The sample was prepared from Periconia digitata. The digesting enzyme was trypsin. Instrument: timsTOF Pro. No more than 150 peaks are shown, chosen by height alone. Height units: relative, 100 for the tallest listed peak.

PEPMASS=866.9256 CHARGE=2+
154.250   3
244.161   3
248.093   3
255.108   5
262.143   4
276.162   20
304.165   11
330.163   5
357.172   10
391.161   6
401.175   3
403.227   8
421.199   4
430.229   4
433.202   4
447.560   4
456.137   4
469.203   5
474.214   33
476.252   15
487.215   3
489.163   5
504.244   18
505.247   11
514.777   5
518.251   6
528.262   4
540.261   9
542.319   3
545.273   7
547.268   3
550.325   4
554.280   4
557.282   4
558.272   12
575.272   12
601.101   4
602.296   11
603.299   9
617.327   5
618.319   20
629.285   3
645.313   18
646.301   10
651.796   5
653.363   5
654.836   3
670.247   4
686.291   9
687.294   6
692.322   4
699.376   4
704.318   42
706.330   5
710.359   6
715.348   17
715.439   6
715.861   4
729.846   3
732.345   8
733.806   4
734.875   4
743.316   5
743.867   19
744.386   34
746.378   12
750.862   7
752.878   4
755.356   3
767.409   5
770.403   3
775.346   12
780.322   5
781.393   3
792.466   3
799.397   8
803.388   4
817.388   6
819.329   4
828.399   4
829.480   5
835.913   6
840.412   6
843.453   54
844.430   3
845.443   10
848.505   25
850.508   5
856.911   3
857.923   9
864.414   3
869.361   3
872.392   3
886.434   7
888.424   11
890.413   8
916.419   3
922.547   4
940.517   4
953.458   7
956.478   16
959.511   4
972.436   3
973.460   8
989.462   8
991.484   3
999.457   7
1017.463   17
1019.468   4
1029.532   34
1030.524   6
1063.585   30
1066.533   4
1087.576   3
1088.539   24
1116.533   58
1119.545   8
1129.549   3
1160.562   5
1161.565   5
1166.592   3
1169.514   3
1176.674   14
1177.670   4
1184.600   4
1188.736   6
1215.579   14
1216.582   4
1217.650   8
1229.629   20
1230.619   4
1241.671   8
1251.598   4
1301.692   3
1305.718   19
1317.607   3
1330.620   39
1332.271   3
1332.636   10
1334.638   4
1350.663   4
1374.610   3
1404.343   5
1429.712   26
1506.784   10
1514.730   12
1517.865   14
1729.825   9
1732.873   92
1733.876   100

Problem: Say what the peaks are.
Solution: 1116.533 y(10); 474.214 y(4); 1229.629 y(11); 743.867 y(13)-H2O^2; 504.244 b(4); 1017.463 y(9); 476.252 a(4); 775.346 y(7); 505.247 b(4) isotope; 888.424 y(8); 845.443 b(7); 646.301 y(6); 357.172 b(3); 857.923 p-H2O^2; 999.457 y(9)-H2O; 391.161 internal DQF; 617.327 b(5); 752.878 y(13)^2; 699.376 b(6)-NH3; 940.517 b(8)-H2O; 828.399 b(7)-NH3; 262.143 y(2); 487.215 b(4)-NH3; 1087.576 b(9); 629.285 y(6)-NH3

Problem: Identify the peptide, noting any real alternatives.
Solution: IDQFIVELETAPDDK
Confidence: 0.99

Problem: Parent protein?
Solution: TATA-binding protein interacting (TIP20) domain-containing protein (PDIGIT_LOCUS14355, A0A9W4UUV6), residues 928 to 942.

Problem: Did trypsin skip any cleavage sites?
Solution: Zero missed sites.

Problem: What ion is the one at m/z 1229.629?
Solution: At m/z 1229.629 the ion is y(11), which denotes the last 11 residues (IVELETAPDDK), charge 1+.

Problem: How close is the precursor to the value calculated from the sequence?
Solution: The error is -11.6 ppm, given a calculated m/z of 866.9356.